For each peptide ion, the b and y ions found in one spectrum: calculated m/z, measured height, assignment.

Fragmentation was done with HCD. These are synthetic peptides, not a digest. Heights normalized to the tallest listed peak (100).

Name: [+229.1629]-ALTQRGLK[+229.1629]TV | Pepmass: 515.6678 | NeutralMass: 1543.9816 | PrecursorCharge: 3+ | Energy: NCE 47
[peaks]
118.086;4% <y1>
219.134;11% <y2>
301.207;100% <b1>
400.253;12% <b5^2>
414.291;88% <b2>
428.764;4% <b6^2>
451.803;2% <y6^2>
485.306;4% <b7^2>
515.339;48% <b3>
515.832;3% <y7^2>
566.356;3% <y8^2>
576.392;26% <y3>
622.898;8% <y9^2>
643.398;17% <b4>
689.476;7% <y4>
746.497;23% <y5>
969.604;6% <b7>
END

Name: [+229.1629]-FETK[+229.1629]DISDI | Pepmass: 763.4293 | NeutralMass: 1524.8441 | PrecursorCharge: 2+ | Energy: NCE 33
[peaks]
377.239;9% <b1>
482.797;8% <b4^2>
506.281;10% <b2>
540.310;88% <b5^2>
596.853;21% <b6^2>
607.329;4% <b3>
640.369;16% <b7^2>
697.882;100% <b8^2>
919.530;3% <y6>
1020.577;6% <y7>
1149.620;4% <y8>
END

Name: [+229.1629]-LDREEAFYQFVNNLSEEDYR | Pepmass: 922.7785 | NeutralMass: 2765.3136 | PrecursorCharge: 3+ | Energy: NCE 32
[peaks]
175.119;11% <y1>
338.182;100% <y2>
343.254;7% <b1>
436.737;9% <b5^2>
453.209;6% <y3>
458.281;7% <b2>
545.790;12% <b7^2>
582.252;10% <y4>
627.322;14% <b8^2>
691.351;74% <b9^2>
711.294;7% <y5>
764.885;56% <b10^2>
798.326;26% <y6>
814.420;31% <b11^2>
871.441;22% <b12^2>
872.468;12% <b5>
911.411;17% <y7>
912.415;5% <y14^2>
928.462;25% <b13^2>
1025.453;9% <y8>
1090.573;7% <b7>
1139.496;28% <y9>
1215.077;24% <b18^2>
1238.565;7% <y10>
1385.633;7% <y11>
END

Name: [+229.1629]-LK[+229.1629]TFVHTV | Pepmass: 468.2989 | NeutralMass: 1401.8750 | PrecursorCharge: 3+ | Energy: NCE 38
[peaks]
110.071;73% <imm(H)>
118.086;3% <y1>
219.134;11% <y2>
343.254;2% <b1>
350.760;4% <b2^2>
356.193;2% <y3>
401.284;19% <b3^2>
474.818;100% <b4^2>
524.352;85% <b5^2>
592.881;5% <b6^2>
801.560;1% <b3>
948.628;4% <b4>
1047.697;3% <b5>
END

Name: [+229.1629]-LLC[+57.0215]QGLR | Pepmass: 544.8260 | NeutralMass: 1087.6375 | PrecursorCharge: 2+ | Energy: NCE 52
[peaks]
175.119;78% <y1>
288.203;5% <y2>
343.254;100% <b1>
345.224;8% <y3>
456.338;71% <b2>
473.283;8% <y4>
616.369;21% <b3>
633.314;4% <y5>
744.428;6% <b4>
746.398;8% <y6>
801.449;4% <b5>
END

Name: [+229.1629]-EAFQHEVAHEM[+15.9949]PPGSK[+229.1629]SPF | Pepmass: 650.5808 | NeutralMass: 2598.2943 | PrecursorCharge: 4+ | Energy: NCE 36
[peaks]
166.086;2% <y1>
263.139;50% <y2>
350.171;8% <y3>
359.213;7% <b1>
421.722;26% <b5^2>
426.886;27% <b9^3>
430.250;22% <b2>
469.900;48% <b10^3>
474.771;39% <y7^2>
486.243;56% <b6^2>
518.912;60% <b11^3>
523.298;100% <y8^2>
535.777;36% <b7^2>
551.263;4% <b12^3>
571.296;68% <b8^2>
577.318;32% <b3>
596.815;2% <y9^2>
602.621;1% <b14^3>
632.315;2% <y15^3>
639.825;50% <b9^2>
661.337;5% <y10^2>
704.346;73% <b10^2>
705.377;65% <b4>
707.429;10% <y4>
729.866;3% <y11^2>
750.717;8% <b16^3>
777.864;49% <b11^2>
779.728;11% <b17^3>
794.461;15% <y5>
814.919;3% <y13^2>
826.390;2% <b12^2>
842.436;8% <b5>
851.482;32% <y6>
879.440;3% <y14^2>
947.970;4% <y15^2>
948.535;62% <y7>
971.478;18% <b6>
1045.588;54% <y8>
1070.547;17% <b7>
1141.584;28% <b8>
1192.623;2% <y9>
1321.666;1% <y10>
1407.685;1% <b10>
END

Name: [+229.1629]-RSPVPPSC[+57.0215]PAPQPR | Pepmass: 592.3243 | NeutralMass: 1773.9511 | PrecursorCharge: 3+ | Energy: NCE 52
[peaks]
175.119;100% <y1>
193.639;73% <b1^2>
237.155;46% <b2^2>
249.145;8% <y4^2>
272.172;81% <y2>
285.682;17% <b3^2>
335.216;38% <b4^2>
383.742;73% <b5^2>
386.271;56% <b1>
400.230;10% <y3>
432.269;12% <b6^2>
473.303;19% <b2>
475.785;12% <b7^2>
497.283;92% <y4>
555.800;15% <b8^2>
568.320;31% <y5>
570.356;33% <b3>
665.373;96% <y6>
669.424;38% <b4>
825.404;12% <y7>
912.436;25% <y8>
950.562;4% <b7>
1009.488;19% <y9>
1106.541;4% <y10>
END

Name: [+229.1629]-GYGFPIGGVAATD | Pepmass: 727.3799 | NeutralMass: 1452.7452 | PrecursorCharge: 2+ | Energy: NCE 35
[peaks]
134.045;3% <y1>
235.092;21% <y2>
287.192;2% <b1>
306.130;3% <y3>
450.255;6% <b2>
507.276;15% <b3>
654.345;100% <b4>
751.398;6% <b5>
864.482;27% <b6>
921.503;13% <b7>
978.525;82% <b8>
1077.593;16% <b9>
1148.630;10% <b10>
1219.667;2% <b11>
END

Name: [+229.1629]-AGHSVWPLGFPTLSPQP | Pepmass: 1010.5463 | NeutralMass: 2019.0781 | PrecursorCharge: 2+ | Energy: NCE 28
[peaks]
244.129;4% <y2>
301.207;1% <b1>
341.182;100% <y3>
428.214;28% <y4>
495.288;5% <b3>
539.306;4% <b8^2>
541.298;2% <y5>
567.817;16% <b9^2>
582.320;5% <b4>
641.351;33% <b10^2>
681.388;26% <b5>
689.877;2% <b11^2>
739.398;26% <y7>
740.401;20% <b12^2>
796.943;13% <b13^2>
840.459;32% <b14^2>
867.467;59% <b6>
886.467;4% <y8>
888.985;5% <b15^2>
943.488;3% <y9>
953.015;25% <b16^2>
964.520;1% <b7>
1077.604;17% <b8>
1134.626;12% <b9>
1153.625;8% <y11>
1281.694;58% <b10>
1339.704;2% <y12>
1479.795;6% <b12>
1592.879;12% <b13>
1679.911;23% <b14>
END

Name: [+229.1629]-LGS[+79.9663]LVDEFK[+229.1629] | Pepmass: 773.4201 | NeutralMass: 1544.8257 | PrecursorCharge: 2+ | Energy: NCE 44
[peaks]
343.254;84% <b1>
376.276;100% <y1>
400.276;55% <b2>
523.344;76% <y2>
652.387;80% <y3>
767.414;46% <y4>
866.482;23% <y5>
979.566;12% <y6>
END

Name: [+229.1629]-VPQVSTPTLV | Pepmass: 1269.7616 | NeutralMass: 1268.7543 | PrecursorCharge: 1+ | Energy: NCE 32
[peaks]
231.170;3% <y2>
329.239;100% <b1>
332.218;1% <y3>
426.291;5% <b2>
429.271;24% <y4>
530.318;6% <y5>
554.350;33% <b3>
617.350;1% <y6>
653.418;41% <b4>
716.419;1% <y7>
740.450;42% <b5>
841.498;53% <b6>
941.530;27% <y9>
1039.599;8% <b8>
1152.683;9% <b9>
END